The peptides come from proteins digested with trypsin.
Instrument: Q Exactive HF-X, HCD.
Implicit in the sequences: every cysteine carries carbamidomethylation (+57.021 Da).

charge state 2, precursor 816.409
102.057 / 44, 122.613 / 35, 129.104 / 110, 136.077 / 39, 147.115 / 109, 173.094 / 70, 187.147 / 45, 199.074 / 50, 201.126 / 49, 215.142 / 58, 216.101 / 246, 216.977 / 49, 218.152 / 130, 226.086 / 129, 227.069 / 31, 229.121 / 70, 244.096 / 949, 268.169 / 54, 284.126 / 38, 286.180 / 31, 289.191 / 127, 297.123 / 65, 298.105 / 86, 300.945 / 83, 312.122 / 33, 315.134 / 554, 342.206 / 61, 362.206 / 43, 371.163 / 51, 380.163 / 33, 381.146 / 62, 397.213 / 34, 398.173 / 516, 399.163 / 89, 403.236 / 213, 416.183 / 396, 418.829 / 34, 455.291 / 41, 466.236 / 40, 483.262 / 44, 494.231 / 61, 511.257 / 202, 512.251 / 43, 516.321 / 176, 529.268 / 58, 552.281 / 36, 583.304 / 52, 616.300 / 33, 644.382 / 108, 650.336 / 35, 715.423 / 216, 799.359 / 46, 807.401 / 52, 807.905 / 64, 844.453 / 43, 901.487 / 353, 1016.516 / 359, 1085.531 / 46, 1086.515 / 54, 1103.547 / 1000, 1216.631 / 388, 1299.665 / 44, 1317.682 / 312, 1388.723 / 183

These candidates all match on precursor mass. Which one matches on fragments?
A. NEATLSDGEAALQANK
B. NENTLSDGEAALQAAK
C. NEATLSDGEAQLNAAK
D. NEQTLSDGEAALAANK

The answer is NEATLSDGEAQLNAAK, option C. Count the b and y ions that match: 16 for A, 5 for B, 19 for C and 6 for D.

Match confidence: secure, 99%
Peak identities: {"1103.547": "y11", "244.096": "b2", "315.134": "b3", "398.173": "b4-H2O", "416.183": "b4", "1216.631": "y12", "1016.516": "y10", "901.487": "y9", "1317.682": "y13", "216.101": "a2", "715.423": "y7", "403.236": "y4", "511.257": "b5-H2O", "1388.723": "y14", "516.321": "y5", "218.152": "y2", "226.086": "b2-H2O", "289.191": "y3", "129.104": "y1-H2O", "147.115": "y1", "644.382": "y6", "298.105": "b3-NH3", "173.094": "internal AT", "297.123": "b3-H2O", "807.905": "p-H2O^2 M+1", "529.268": "b5", "215.142": "internal TL", "1086.515": "y11-NH3", "268.169": "internal ATL-H2O", "807.401": "p-H2O^2", "201.126": "y2-NH3", "1085.531": "y11-H2O", "187.147": "internal TL-CO", "102.057": "immonium E", "1299.665": "y13-H2O", "552.281": "y11^2", "650.336": "y13-H2O^2", "616.300": "b6", "227.069": "b2-NH3", "286.180": "internal ATL"}